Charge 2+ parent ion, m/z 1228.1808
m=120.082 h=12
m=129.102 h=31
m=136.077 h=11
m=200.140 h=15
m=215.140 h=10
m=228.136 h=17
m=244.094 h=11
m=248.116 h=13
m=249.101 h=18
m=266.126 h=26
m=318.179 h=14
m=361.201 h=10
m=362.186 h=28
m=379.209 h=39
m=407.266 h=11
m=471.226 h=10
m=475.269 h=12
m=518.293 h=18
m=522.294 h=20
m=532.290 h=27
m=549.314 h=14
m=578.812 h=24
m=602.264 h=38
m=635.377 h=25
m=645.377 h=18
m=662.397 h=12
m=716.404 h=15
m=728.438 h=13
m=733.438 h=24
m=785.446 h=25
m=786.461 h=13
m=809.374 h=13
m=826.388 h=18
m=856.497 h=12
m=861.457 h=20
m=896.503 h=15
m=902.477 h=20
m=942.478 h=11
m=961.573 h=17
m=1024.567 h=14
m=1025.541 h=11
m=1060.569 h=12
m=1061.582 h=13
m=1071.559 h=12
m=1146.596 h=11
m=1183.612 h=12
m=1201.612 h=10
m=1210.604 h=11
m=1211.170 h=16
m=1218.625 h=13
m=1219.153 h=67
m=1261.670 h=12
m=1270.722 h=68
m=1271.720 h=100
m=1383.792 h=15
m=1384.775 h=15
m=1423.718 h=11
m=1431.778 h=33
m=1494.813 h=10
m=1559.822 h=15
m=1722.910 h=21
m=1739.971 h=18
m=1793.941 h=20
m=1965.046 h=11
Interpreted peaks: imm. F at 120.08, y(1)-H2O at 129.10, imm. Y at 136.08, b(2)-H2O at 248.12, b(2)-NH3 at 249.10, b(2) at 266.13, b(3)-H2O at 361.20, b(3)-NH3 at 362.19, b(3) at 379.21, y(3) at 407.27, b(4)-NH3 at 475.27, y(4) at 522.29, b(5)-NH3 at 532.29, b(5) at 549.31, y(5) at 635.38, b(6)-NH3 at 645.38, b(6) at 662.40, y(13)++ at 716.40, b(7) at 733.44, b(16)++ at 861.46, b(8) at 896.50, b(17)-NH3++ at 902.48, y(8) at 961.57, b(9) at 1024.57, b(21)-NH3++ at 1146.60, precursor-H2O++ at 1219.15, y(11) at 1261.67, y(13) at 1431.78, y(14) at 1559.82, y(15) at 1722.91, y(16) at 1793.94
Peptide matches:
  QHLLGLAYQGLNADNLVIDFIK - 99%
Elemental formula: C113H179N29O32; Share of listed intensity explained: 50%; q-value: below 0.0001; Source protein: Methyl-coenzyme M reductase subunit beta (mcrB, Q6LWZ9); Protein positions: 236-257; Species: Methanococcus maripaludis; Order taken from the database: Q1-H2, L4-G5, G10-L11, N12-D14, N15-L16, F20-K22
Looks chimeric with: NIENMIGAVQIPLGFAGPISINGK/2 at m/z 1227.18, with b(2) at 228.14, y(3) at 318.18, y(5) at 518.29, b(5) at 602.26, b(9) at 942.48, b(11) at 1183.61, y(13) at 1270.72

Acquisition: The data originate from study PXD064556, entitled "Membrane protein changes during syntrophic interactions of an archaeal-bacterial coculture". Species listed for the study: Nitratidesulfovibrio vulgaris str. Hildenborough and Methanococcus maripaludis S2. The sample: treatment: monoculture; material: whole cells; medium: CCMA medium, anaerobic, 37 °C; time: stationary phase. Proteolytic enzyme: trypsin. Peptides were fragmented with HCD and the spectra were recorded on Orbitrap Exploris 480.